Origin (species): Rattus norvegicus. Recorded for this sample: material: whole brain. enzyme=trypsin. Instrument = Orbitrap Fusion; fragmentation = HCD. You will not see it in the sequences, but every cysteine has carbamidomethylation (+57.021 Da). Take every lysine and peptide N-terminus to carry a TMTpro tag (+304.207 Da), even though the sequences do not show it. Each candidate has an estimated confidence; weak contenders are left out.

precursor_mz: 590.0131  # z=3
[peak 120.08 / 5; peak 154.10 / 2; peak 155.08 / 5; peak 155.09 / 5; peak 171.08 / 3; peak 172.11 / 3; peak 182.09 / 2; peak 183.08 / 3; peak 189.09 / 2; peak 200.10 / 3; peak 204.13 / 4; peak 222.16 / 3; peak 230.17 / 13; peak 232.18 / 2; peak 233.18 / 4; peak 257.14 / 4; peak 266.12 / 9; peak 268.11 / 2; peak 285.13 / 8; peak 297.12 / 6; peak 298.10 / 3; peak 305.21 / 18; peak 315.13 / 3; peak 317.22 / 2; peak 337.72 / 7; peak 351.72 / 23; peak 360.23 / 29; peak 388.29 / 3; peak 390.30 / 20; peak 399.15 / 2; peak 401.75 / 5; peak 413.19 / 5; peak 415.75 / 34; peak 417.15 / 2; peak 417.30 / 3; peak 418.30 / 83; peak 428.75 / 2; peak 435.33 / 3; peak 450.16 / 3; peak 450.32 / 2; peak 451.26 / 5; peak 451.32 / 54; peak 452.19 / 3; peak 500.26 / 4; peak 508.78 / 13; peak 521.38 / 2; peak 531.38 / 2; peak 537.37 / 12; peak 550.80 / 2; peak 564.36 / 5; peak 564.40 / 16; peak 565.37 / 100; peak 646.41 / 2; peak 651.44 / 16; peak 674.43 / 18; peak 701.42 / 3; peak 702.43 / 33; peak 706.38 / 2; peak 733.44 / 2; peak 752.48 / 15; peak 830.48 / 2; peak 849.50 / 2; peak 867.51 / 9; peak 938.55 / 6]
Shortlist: {"IFHQADTSLK": "very high"}
Molecular formula: C68[13C]14H132N16[15N]4O22; Calculated mass: 1767.0176 Da; Precursor mass error: -0.1 ppm; Backbone bonds with an ion: 9 of 9; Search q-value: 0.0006; Protein match: Long-chain-fatty-acid--CoA ligase 6 (Acsl6, P33124); Residues the ladder does not order: none
Peak assignments: 451.32 [y1], 564.40 [y2], 651.44 [y3], 752.48 [y4], 867.51 [y5], 938.55 [y6], 418.30 [b1], 565.37 [b2], 702.43 [b3], 351.72 [b3^2+], 830.48 [b4], 415.75 [b4^2+], 451.26 [b5^2+], 508.78 [b6^2+], 317.22 [y3-H2O^2+], 849.50 [y5-H2O], 500.26 [b6-NH3^2+], 390.30 [a1], 537.37 [a2], 674.43 [a3], 171.08 [int. TS-H2O], 172.11 [int. QA-CO], 189.09 [int. TS], 200.10 [int. QA], 257.14 [int. FH-CO], 266.12 [int. HQ], 285.13 [int. FH], 315.13 [int. QAD], 413.19 [int. FHQ], 452.19 [int. HQAD], 120.08 [immonium F], 305.21 [whole tag]